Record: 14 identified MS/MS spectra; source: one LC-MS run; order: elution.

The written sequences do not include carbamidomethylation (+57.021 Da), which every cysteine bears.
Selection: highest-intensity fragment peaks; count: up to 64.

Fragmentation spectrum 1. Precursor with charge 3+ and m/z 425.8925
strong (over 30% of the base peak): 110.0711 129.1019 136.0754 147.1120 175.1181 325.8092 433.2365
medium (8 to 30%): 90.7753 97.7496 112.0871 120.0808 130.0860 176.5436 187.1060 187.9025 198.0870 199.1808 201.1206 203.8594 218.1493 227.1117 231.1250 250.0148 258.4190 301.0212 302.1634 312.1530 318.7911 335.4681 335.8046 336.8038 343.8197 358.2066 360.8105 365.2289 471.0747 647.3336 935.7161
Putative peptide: KHVTYDVGGTAK 0.90
Molecular formula: C56H90N16O18
Share of listed intensity explained: 52%
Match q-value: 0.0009
Stretches of unproven order: K1-V3, T4-Y5, D6-V7, G8-T10
Explained peaks: 110.0711 H immonium | 129.1019 y1-H2O | 130.0860 y1-NH3 | 136.0754 Y immonium | 147.1120 y1 | 201.1206 y2-NH3 | 218.1493 y2 | 358.2066 y4-H2O | 365.2289 b3 | 433.2365 y5 | 647.3336 y7

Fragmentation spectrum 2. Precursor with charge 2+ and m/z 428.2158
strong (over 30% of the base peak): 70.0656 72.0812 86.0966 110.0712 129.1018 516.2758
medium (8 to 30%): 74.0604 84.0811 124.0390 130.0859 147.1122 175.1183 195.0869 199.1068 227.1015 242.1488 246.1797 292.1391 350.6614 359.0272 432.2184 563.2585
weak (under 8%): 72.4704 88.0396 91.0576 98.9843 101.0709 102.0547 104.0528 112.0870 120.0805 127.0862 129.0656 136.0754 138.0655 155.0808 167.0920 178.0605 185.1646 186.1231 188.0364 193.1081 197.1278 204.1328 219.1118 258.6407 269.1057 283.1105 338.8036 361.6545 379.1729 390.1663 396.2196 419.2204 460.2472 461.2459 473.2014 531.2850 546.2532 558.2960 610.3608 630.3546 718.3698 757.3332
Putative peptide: M[+15.9949]YEAVVK 0.90
Molecular formula: C38H62N8O12S
Share of listed intensity explained: 22%
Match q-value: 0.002
Stretches of unproven order: M1-V5
Explained peaks: 72.0812 V immonium | 84.0811 K-NH3 immonium | 102.0547 E immonium | 104.0528 M immonium | 129.1018 y1-H2O | 130.0859 y1-NH3 | 136.0754 Y immonium | 147.1122 y1 | 246.1797 y2 | 283.1105 a2 | 396.2196 precursor-CH4SO++ | 419.2204 precursor-H2O++ | 546.2532 b5-CH4SO

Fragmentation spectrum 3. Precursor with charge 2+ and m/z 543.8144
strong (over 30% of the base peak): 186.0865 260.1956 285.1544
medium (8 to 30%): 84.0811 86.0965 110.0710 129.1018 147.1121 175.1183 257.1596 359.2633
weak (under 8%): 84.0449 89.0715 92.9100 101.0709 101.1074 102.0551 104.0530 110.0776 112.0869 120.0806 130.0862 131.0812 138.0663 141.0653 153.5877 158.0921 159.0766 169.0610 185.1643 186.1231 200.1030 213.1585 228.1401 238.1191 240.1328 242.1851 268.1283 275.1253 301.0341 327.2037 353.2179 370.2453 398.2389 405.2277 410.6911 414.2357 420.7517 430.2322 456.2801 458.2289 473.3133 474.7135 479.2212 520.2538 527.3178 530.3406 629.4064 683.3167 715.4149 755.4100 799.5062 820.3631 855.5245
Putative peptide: ASEGLVGVAKR 0.90
Molecular formula: C46H83N15O15
Share of listed intensity explained: 18%
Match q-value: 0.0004
Stretches of unproven order: A1-S2, G4-L5, V8-K10
Explained peaks: 84.0449 E-H2O immonium | 84.0811 K-NH3 immonium | 86.0965 L/I immonium | 101.1074 K immonium | 102.0551 E immonium | 112.0869 R-NH3 immonium | 131.0812 a2 | 141.0653 b2-H2O | 158.0921 y1-NH3 | 159.0766 b2 | 175.1183 y1 | 257.1596 y5-NH3++ | 458.2289 b5 | 473.3133 y4 | 530.3406 y5 | 629.4064 y6 | 799.5062 y8

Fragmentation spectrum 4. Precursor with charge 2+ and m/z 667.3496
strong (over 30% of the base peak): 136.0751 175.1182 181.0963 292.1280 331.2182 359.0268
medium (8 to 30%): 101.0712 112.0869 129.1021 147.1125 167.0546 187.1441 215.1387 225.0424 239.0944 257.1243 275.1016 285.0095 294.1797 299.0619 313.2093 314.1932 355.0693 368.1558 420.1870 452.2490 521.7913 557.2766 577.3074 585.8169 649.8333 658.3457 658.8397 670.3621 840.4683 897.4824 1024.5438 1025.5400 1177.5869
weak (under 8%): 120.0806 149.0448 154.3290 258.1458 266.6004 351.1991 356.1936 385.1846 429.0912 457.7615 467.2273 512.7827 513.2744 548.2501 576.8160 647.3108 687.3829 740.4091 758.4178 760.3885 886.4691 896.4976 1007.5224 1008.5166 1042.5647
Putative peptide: YQQGAVIAGDRR 0.99
Molecular formula: C56H92N20O18
Share of listed intensity explained: 56%
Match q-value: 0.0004
Stretches of unproven order: G4-A5, A8-D10
Explained peaks: 101.0712 Q immonium | 112.0869 R-NH3 immonium | 136.0751 Y immonium | 175.1182 y1 | 257.1243 QQ internal | 275.1016 b2-NH3 | 292.1280 b2 | 313.2093 y2-H2O | 314.1932 y2-NH3 | 331.2182 y2 | 356.1936 QGAV internal | 420.1870 b3 | 457.7615 y9++ | 512.7827 y10-H2O++ | 513.2744 y10-NH3++ | 521.7913 y10++ | 548.2501 b5 | 557.2766 y5-NH3 | 576.8160 y11-H2O++ | 577.3074 y11-NH3++ | 585.8169 y11++ | 647.3108 b6 | 658.3457 precursor-H2O++ | 658.8397 precursor-NH3++ | 670.3621 y6-NH3 | 687.3829 y6 | 760.3885 b7 | 840.4683 y8-NH3 | 896.4976 y9-H2O | 897.4824 y9-NH3 | 1025.5400 y10-NH3 | 1042.5647 y10

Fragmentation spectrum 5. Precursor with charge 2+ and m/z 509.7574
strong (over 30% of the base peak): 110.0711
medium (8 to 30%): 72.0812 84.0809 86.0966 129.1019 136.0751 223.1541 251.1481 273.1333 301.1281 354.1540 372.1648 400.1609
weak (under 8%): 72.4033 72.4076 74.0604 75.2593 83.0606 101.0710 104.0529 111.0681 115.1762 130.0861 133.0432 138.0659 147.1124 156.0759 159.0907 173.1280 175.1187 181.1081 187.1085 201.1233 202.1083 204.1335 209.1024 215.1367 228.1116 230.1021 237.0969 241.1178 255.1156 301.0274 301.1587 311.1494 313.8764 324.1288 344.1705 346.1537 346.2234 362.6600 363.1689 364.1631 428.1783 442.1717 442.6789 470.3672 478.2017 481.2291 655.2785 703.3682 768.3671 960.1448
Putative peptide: HLLGAYCGK 0.99
Molecular formula: C45H71N13O12S
Share of listed intensity explained: 49%
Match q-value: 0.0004
Stretches of unproven order: H1-L2, G4-Y6
Explained peaks: 84.0809 K-NH3 immonium | 86.0966 L/I immonium | 110.0711 H immonium | 129.1019 y1-H2O | 130.0861 y1-NH3 | 133.0432 C(cam) immonium | 136.0751 Y immonium | 147.1124 y1 | 187.1085 y2-NH3 | 204.1335 y2 | 223.1541 a2 | 251.1481 b2 | 346.1537 y3-H2O | 346.2234 b3-H2O | 364.1631 y3 | 655.2785 y6 | 768.3671 y7

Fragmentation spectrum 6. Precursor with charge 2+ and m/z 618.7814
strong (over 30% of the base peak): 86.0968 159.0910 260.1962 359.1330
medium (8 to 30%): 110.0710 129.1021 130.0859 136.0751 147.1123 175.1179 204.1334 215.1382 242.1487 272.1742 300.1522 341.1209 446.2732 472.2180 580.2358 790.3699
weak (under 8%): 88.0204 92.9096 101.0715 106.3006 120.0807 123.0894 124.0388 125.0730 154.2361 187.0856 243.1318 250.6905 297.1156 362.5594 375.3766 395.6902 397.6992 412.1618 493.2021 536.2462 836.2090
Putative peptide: LEGM[+15.9949]PLSCEGK 0.99
Molecular formula: C50H85N13O19S2
Share of listed intensity explained: 35%
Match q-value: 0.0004
Stretches of unproven order: L1-E2, P5-L6, C8-E9
Explained peaks: 86.0968 L/I immonium | 129.1021 y1-H2O | 130.0859 y1-NH3 | 147.1123 y1 | 204.1334 y2 | 215.1382 a2 | 243.1318 b2 | 300.1522 b3 | 395.6902 y7++ | 493.2021 y4 | 580.2358 y5 | 790.3699 y7

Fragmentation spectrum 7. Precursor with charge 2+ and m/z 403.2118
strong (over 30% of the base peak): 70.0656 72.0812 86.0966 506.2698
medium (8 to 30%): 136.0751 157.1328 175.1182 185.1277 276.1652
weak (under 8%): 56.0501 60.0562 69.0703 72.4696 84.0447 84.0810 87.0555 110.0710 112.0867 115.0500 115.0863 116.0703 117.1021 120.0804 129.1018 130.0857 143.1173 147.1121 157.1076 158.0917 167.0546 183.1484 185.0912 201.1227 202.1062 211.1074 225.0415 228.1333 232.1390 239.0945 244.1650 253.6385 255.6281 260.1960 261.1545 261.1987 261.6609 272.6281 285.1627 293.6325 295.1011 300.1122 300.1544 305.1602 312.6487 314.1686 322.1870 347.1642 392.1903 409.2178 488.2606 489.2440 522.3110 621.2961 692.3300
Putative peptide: LADPSFR 0.99
Molecular formula: C36H56N10O11
Share of listed intensity explained: 66%
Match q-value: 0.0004
Stretches of unproven order: none
Explained peaks: 70.0656 P immonium | 86.0966 L/I immonium | 112.0867 R-NH3 immonium | 120.0804 F immonium | 157.1076 y1-H2O | 157.1328 a2 | 158.0917 y1-NH3 | 175.1182 y1 | 185.0912 PS internal | 185.1277 b2 | 253.6385 y4++ | 300.1544 b3 | 305.1602 y2-NH3 | 322.1870 y2 | 392.1903 y3-NH3 | 409.2178 y3 | 488.2606 y4-H2O | 489.2440 y4-NH3 | 506.2698 y4 | 621.2961 y5 | 692.3300 y6

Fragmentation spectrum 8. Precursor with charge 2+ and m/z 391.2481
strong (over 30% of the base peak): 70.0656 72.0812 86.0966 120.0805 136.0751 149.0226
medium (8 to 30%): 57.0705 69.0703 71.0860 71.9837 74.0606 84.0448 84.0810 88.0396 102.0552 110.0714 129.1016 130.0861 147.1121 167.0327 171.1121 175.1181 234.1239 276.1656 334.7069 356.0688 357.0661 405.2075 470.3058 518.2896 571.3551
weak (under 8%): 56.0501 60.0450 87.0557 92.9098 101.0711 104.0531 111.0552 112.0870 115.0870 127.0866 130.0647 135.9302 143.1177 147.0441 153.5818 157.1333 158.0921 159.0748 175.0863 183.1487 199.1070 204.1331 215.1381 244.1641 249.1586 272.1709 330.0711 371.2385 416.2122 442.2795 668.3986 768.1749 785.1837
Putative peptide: IPTVVPR 0.99
Molecular formula: C36H64N10O9
Share of listed intensity explained: 34%
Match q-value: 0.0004
Stretches of unproven order: none
Explained peaks: 70.0656 P immonium | 72.0812 V immonium | 74.0606 T immonium | 86.0966 L/I immonium | 112.0870 R-NH3 immonium | 158.0921 y1-NH3 | 175.1181 y1 | 183.1487 a2 | 272.1709 y2 | 334.7069 y6++ | 371.2385 y3 | 470.3058 y4 | 571.3551 y5

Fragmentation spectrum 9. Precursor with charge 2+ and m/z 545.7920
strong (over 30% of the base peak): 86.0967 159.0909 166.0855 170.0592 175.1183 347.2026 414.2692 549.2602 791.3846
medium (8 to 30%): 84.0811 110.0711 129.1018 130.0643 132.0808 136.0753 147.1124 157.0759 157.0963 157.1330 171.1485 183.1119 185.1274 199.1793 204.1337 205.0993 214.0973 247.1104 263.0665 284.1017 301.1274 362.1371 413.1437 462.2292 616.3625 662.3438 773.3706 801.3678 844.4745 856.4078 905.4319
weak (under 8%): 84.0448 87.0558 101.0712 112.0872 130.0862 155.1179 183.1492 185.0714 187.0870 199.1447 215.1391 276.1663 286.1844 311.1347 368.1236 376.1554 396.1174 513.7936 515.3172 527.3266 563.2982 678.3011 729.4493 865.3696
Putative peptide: VM[+15.9949]DLTTPIGK 0.99
Molecular formula: C47H83N11O16S
Share of listed intensity explained: 30%
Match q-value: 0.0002
Stretches of unproven order: V1-M2, P7-I8
Explained peaks: 84.0811 K-NH3 immonium | 86.0967 L/I immonium | 129.1018 y1-H2O | 130.0862 y1-NH3 | 147.1124 y1 | 183.1119 b2-CH4SO | 204.1337 y2 | 247.1104 b2 | 362.1371 b3 | 376.1554 M[+15.9949]DL internal | 414.2692 y4 | 513.7936 precursor-CH4SO++ | 515.3172 y5 | 616.3625 y6 | 729.4493 y7 | 844.4745 y8
Probable co-eluting peptide: WNELSDATR, charge 2, m/z 546.26; its peaks: 175.1183 y1 | 276.1663 y2 | 301.1274 b2 | 347.2026 y3 | 462.2292 y4 | 549.2602 y5 | 662.3438 y6 | 791.3846 y7 | 905.4319 y8

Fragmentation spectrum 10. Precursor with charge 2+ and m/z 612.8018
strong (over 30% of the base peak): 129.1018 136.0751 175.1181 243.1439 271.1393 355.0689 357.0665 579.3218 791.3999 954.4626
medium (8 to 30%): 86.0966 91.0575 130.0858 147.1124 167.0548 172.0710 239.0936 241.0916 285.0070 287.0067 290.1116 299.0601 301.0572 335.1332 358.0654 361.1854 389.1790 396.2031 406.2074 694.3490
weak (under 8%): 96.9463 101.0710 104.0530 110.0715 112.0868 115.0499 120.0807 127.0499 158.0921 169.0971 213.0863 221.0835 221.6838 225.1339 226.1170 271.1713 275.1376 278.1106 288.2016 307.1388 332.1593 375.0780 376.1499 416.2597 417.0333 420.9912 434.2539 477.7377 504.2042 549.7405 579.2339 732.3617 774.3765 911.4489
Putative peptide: GGGVYPDYQIR 0.99
Molecular formula: C55H81N15O17
Share of listed intensity explained: 53%
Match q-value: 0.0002
Stretches of unproven order: none
Explained peaks: 86.0966 L/I immonium | 101.0710 Q immonium | 112.0868 R-NH3 immonium | 115.0499 b2 | 136.0751 Y immonium | 158.0921 y1-NH3 | 172.0710 b3 | 175.1181 y1 | 213.0863 PD internal | 243.1439 a4 | 271.1393 b4 | 288.2016 y2 | 376.1499 YPD internal | 396.2031 y6++ | 416.2597 y3 | 477.7377 y7++ | 504.2042 PDYQ internal | 579.3218 y4 | 694.3490 y5 | 774.3765 y6-NH3 | 791.3999 y6 | 954.4626 y7

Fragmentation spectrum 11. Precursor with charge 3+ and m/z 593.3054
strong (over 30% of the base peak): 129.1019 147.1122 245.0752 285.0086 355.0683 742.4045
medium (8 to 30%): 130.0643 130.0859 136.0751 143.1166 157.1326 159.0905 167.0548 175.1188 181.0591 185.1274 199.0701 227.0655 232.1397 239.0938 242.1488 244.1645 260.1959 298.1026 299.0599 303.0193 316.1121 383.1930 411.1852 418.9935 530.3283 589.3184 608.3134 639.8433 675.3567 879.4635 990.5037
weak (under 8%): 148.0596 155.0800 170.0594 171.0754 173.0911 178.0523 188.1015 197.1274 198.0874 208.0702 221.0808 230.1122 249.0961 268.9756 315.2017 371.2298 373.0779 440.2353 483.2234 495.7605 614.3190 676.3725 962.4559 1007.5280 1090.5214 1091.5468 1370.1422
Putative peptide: EDAIATGLQHPDAAQLK 0.99
Molecular formula: C76H124N22O27
Share of listed intensity explained: 38%
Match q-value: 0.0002
Stretches of unproven order: E1-D2, G7-L8, P11-D12, A13-Q15
Explained peaks: 129.1019 y1-H2O | 130.0859 y1-NH3 | 147.1122 y1 | 227.0655 b2-H2O | 230.1122 ATG internal | 245.0752 b2 | 260.1959 y2 | 298.1026 b3-H2O | 316.1121 b3 | 371.2298 y3-NH3 | 411.1852 b4-H2O | 440.2353 y8++ | 530.3283 y5 | 589.3184 y11++ | 639.8433 y12++ | 675.3567 y13++ | 742.4045 y7 | 879.4635 y8 | 990.5037 y9-NH3 | 1007.5280 y9

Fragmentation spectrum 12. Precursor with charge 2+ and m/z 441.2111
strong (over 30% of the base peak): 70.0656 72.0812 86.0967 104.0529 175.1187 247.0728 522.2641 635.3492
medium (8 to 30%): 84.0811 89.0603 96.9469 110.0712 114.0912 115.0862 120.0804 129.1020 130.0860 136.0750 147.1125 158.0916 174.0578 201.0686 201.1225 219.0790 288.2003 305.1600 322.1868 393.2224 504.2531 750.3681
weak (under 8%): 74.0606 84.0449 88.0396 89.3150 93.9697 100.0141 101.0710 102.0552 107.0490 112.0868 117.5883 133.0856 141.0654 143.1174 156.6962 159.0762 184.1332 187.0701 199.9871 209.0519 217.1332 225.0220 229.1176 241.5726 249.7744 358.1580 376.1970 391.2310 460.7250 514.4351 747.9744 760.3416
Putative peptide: MDIEAFR 0.99
Molecular formula: C38H60N10O12S
Share of listed intensity explained: 58%
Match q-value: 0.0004
Stretches of unproven order: none
Explained peaks: 84.0449 E-H2O immonium | 86.0967 L/I immonium | 88.0396 D immonium | 102.0552 E immonium | 104.0529 M immonium | 112.0868 R-NH3 immonium | 120.0804 F immonium | 158.0916 y1-NH3 | 175.1187 y1 | 201.1225 DI-CO internal | 219.0790 a2 | 229.1176 DI internal | 247.0728 b2 | 305.1600 y2-NH3 | 322.1868 y2 | 358.1580 DIE internal | 376.1970 y3-NH3 | 393.2224 y3 | 504.2531 y4-H2O | 522.2641 y4 | 635.3492 y5 | 750.3681 y6

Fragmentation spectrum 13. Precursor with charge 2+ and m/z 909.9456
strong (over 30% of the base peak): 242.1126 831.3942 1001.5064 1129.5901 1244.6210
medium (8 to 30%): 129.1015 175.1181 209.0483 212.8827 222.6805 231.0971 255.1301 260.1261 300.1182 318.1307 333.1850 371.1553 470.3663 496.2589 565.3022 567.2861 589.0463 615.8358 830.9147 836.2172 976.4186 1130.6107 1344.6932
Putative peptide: SATESVDKGLTYAYTGR 0.99
Molecular formula: C78H123N21O29
Share of listed intensity explained: 67%
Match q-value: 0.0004
Stretches of unproven order: S1-A2, E4-V6, G9-L10, T11-Y12, T15-G16
Explained peaks: 175.1181 y1 | 231.0971 TE internal | 242.1126 b3-H2O | 260.1261 b3 | 300.1182 TES-H2O internal | 318.1307 TES internal | 333.1850 y3 | 371.1553 b4-H2O | 496.2589 y4 | 565.3022 y10++ | 567.2861 y5 | 830.9147 y15++ | 831.3942 y7 | 1001.5064 y9 | 1129.5901 y10 | 1244.6210 y11

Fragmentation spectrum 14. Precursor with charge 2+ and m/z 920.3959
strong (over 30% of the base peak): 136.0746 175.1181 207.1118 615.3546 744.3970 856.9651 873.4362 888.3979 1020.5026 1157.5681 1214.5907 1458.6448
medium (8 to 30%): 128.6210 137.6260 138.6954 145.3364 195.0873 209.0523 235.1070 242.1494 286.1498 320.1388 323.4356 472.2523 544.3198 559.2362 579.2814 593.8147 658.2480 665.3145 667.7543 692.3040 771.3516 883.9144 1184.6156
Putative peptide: AYM[+15.9949]EDGHFEEAANALR 0.99
Molecular formula: C78H114N22O28S
Share of listed intensity explained: 65%
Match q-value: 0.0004
Stretches of unproven order: A1-Y2, A12-L15
Explained peaks: 136.0746 Y immonium | 175.1181 y1 | 195.0873 GH internal | 207.1118 a2 | 235.1070 b2 | 544.3198 y5 | 579.2814 y10++ | 615.3546 y6 | 665.3145 y12++ | 744.3970 y7 | 873.4362 y8 | 888.3979 precursor-CH4SO++ | 1020.5026 y9 | 1157.5681 y10 | 1214.5907 y11 | 1458.6448 y13

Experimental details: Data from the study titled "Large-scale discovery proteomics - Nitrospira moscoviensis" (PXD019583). The specimen is from Nitrospira moscoviensis. Sample conditions: run type: fraction series; strain: M-1; genome: NZ_CP011801.1; material: cells; medium: NOB mineral salts medium with nitrite; setting: membrane bioreactor, steady state; extract: soluble protein fraction, high pH reversed-phase fractionated; fraction: high pH fraction 3. The peptides result from digestion with trypsin. The mass spectrometer used for acquisition was Q Exactive.